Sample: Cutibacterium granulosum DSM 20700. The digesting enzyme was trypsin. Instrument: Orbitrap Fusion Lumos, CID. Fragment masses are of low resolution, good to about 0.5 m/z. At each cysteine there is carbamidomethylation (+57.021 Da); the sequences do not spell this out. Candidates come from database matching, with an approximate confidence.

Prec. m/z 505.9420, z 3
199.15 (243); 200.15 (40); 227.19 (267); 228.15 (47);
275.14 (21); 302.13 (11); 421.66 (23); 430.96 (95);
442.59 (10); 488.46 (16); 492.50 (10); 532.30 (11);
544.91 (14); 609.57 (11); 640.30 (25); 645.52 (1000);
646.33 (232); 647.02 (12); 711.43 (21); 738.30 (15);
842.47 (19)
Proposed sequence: LIPQVDTEMDVKK (prob. 90%)
PTMs: none
Formula: C66H114N16O22S
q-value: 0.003
Residues whose order the peaks leave open: P3-V11
Interpreted peaks:
199.15 (243) a2; 200.15 (40) ?; 227.19 (267) b2; 228.15 (47) ?;
275.14 (21) y2; 302.13 (11) ?; 421.66 (23) ?; 430.96 (95) y11^3;
442.59 (10) ?; 488.46 (16) ?; 492.50 (10) ?; 532.30 (11) ?;
544.91 (14) ?; 609.57 (11) ?; 640.30 (25) ?; 645.52 (1000) y11^2;
646.33 (232) ?; 647.02 (12) ?; 711.43 (21) ?; 738.30 (15) ?;
842.47 (19) ?